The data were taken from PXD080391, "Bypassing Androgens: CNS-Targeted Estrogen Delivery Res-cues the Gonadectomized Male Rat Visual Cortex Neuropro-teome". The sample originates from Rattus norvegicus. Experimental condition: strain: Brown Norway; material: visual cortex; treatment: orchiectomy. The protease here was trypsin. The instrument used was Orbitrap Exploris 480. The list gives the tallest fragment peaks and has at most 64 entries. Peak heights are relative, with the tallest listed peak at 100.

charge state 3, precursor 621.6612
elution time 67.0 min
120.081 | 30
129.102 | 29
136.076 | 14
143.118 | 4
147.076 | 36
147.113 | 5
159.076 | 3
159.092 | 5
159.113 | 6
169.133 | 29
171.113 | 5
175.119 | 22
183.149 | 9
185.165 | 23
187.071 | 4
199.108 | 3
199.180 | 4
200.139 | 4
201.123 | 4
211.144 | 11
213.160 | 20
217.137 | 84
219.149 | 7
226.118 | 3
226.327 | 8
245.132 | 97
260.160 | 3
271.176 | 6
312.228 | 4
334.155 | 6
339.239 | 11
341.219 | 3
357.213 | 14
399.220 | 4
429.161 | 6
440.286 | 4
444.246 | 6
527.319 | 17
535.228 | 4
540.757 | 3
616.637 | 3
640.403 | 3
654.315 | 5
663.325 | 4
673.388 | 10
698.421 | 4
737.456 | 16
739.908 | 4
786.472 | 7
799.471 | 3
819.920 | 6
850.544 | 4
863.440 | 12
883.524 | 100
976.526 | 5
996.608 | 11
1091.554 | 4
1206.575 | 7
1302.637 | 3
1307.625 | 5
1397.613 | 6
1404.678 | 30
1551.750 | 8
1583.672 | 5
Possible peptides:
  LVVFPTDDISLKC[+57.0215]EAR - 0.99
PTMs: carbamidomethylation on C13
Formula: C82H135N21O26S
Monoisotopic mass: 1861.9608 Da
Precursor error: +0.5 ppm
Explained intensity: 23%
Taxon: Rattus norvegicus
Observed mass: 1861.962 Da
Residues whose order the peaks leave open: L1-V2, S10-L11, C13-A15
Fragment assignments: 120.081: immonium F; 175.119: y1; 185.165: a2; 213.160: b2; 312.228: b3; 429.161: internal PTDD; 535.228: y4; 654.315: y11++; 663.325: y5; 863.440: y7; 976.526: y8; 1091.554: y9; 1206.575: y10; 1307.625: y11; 1404.678: y12; 1551.750: y13
Probably mixed in: IMIPLKTSPLQ/2 at m/z 620.87, with 147.076: y1; 245.132: b2; 260.160: y2; 357.213: y3; 444.246: y4; 673.388: y6; 786.472: y7; 883.524: y8; 996.608: y9